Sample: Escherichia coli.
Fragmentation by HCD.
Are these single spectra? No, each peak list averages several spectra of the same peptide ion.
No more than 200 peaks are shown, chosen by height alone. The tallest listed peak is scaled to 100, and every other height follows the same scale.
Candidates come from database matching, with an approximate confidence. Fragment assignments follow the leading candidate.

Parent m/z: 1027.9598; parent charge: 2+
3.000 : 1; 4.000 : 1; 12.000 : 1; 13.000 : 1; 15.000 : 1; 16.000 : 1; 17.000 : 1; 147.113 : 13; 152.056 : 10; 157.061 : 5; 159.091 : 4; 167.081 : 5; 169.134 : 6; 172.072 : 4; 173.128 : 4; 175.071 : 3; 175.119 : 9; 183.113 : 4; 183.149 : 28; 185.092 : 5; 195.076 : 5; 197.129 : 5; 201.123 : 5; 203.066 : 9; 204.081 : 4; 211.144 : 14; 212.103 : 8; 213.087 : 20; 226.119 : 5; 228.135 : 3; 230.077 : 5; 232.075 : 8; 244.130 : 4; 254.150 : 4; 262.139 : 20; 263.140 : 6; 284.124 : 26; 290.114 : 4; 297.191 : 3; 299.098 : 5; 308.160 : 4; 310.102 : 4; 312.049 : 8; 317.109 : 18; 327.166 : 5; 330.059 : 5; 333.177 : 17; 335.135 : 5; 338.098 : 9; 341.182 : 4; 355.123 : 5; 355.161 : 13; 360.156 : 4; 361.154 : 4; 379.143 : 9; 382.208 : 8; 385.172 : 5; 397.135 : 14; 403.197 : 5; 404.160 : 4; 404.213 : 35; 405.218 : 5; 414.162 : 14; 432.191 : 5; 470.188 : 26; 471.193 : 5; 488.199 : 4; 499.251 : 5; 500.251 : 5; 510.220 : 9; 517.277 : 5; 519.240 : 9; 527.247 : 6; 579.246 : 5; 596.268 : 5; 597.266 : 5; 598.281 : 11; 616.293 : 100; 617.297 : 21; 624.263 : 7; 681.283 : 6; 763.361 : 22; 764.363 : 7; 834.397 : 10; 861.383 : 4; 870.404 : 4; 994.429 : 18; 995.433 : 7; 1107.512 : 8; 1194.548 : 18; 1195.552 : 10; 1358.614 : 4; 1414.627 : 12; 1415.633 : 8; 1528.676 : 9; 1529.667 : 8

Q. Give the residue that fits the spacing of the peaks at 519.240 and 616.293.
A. Gap of 97.053 observed, consistent with residue mass 97.053 for proline (P).

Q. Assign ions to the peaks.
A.
147.113	y1
262.139	y2
333.177	y3
404.213	y4
519.240	y5
616.293	y6
763.361	y7
834.397	y8
994.429	y9
1107.512	y10
1194.548	y11
1414.627	y13
1528.676	y14
203.066	b2
317.109	b3
414.162	b4
527.247	b5
244.130	y2-H2O
598.281	y6-H2O
299.098	b3-H2O
397.135	b4-NH3
510.220	b5-NH3
624.263	b6-NH3
681.283	b7-NH3
175.071	a2
499.251	a5
172.072	internal NG
173.128	internal SI-CO
183.113	internal SI-H2O
183.149	internal PL-CO
185.092	internal PD-CO
201.123	internal SI
204.081	internal C[Carbamidomethyl]A-CO
211.144	internal PL
212.103	internal NP
213.087	internal PD
228.135	internal LN
230.077	internal DN
232.075	internal C[Carbamidomethyl]A
284.124	internal PDA
335.135	internal NGY
355.161	internal PDAA
360.156	internal FPD
361.154	internal SIC[Carbamidomethyl]
379.143	internal C[Carbamidomethyl]AF
382.208	internal PLNG
432.191	internal SIC[Carbamidomethyl]A
470.188	internal PDAAD
263.140	y2 13C
405.218	y4 13C
471.193	internal PDAAD 13C
617.297	y6 13C
764.363	y7 13C
995.433	y9 13C
1195.552	y11 13C
1415.633	y13 13C
1529.667	y14 13C

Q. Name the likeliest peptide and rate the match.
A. SDNPLNGYSIC[Carbamidomethyl]AFPDAADK (confident, 99%)

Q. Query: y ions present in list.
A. y1, y2, y3, y4, y5, y6, y7, y8, y9, y10, y11, y13 and y14.

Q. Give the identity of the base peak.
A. For m/z 616.293, the assignment is y6: the last 6 residues (PDAADK), charge 1+.